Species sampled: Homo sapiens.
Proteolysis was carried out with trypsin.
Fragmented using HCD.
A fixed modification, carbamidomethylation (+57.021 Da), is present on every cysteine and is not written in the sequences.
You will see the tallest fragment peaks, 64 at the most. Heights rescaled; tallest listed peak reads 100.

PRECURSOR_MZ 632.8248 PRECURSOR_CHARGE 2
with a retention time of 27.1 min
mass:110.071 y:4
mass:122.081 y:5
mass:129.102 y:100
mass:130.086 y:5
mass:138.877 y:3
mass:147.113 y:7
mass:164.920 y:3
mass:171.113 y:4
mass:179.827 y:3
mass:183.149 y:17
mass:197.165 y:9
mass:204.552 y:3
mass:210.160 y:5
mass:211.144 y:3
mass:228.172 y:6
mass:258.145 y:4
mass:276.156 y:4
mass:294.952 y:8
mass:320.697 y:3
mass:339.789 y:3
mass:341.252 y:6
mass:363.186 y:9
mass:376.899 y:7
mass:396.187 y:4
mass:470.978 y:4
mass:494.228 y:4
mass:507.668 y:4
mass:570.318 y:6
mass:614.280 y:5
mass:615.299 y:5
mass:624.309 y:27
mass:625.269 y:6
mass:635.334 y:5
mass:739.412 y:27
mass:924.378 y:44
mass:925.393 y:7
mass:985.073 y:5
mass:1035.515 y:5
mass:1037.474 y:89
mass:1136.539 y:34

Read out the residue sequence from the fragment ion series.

Precursor (2+) at m/z 632.8248: neutral mass 1263.635 Da.

From a start of water plus a proton (19.018), the y ions read from the C-terminal end:
y1 147.113: +128.095 = K
y2 276.156: +129.043 = E
y3 363.186: +87.030 = S
y4 494.228: +131.042 = M
y5 625.269: +131.041 = M
y(n) 924.378: +299.109 = a gap of unknown composition
y(n) 1037.474: +113.096 = L/I
y(n) 1136.539: +99.065 = V
From: last y ion; to: whole peptide (MH+); difference: 128.10 = K

b ions read from the N-terminal end; the starting point is a proton (1.007):
b2 228.172: +227.165 = tentatively K + V, order unknown
b3 341.252: +113.080 = L/I

That gives KVL{299.109}MMSEK; these steps do not settle the rest. Each L may be isoleucine.

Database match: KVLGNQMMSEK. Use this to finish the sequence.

GNQ weighs 299.123, for the gap of 299.109.
The whole peptide comes to 1263.632 Da, against 1263.635 measured.

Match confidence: almost certain, 99%
Marked peaks: 147.113 -> y1, 276.156 -> y2, 363.186 -> y3, 494.228 -> y4, 625.269 -> y5, 924.378 -> y8, 1037.474 -> y9, 1136.539 -> y10, 228.172 -> b2, 341.252 -> b3, 320.697 -> b6 2+, 129.102 -> y1-H2O, 130.086 -> y1-NH3, 258.145 -> y2-H2O, 210.160 -> b2-H2O, 211.144 -> b2-NH3, 624.309 -> p-NH3 2+, 171.113 -> LG internal